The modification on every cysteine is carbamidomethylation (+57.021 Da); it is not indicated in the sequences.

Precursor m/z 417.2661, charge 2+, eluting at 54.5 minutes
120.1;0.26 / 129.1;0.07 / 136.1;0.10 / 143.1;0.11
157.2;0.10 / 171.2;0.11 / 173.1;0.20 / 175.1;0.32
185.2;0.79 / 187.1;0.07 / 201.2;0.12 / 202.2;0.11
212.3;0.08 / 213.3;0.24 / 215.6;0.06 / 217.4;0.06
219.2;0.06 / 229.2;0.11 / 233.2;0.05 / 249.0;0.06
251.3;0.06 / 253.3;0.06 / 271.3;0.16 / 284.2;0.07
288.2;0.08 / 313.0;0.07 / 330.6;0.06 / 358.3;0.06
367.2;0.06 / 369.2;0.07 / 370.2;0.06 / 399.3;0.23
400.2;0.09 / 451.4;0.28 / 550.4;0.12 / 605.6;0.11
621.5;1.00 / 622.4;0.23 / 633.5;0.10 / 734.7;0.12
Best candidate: VLAVYIR
Confidence: 99%
Alternative assignments: none found
Elemental formula: C40H68N10O9; Error: +0.7 ppm; Intensity explained: 59%; Backbone bonds with an ion: 6 of 6; Source protein: Phosphatidate phosphatase APP1 catalytic domain-containing protein (DR_1192, Q9RV38); Location: 300-306; Taxon: Deinococcus radiodurans; Measured neutral mass: 832.518 Da; Residues the ladder does not order: none
Interpreted peaks: 136.1 immonium Y; 157.2 y1-H2O; 175.1 y1; 185.2 a2; 213.3 b2; 271.3 y2-NH3; 284.2 b3; 288.2 y2; 451.4 y3; 550.4 y4; 621.5 y5; 622.4 y5 13C; 734.7 y6

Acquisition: The peptides come from proteins digested with trypsin. Fragmentation was carried out by HCD. Expect fragment mass errors of up to 0.5 m/z.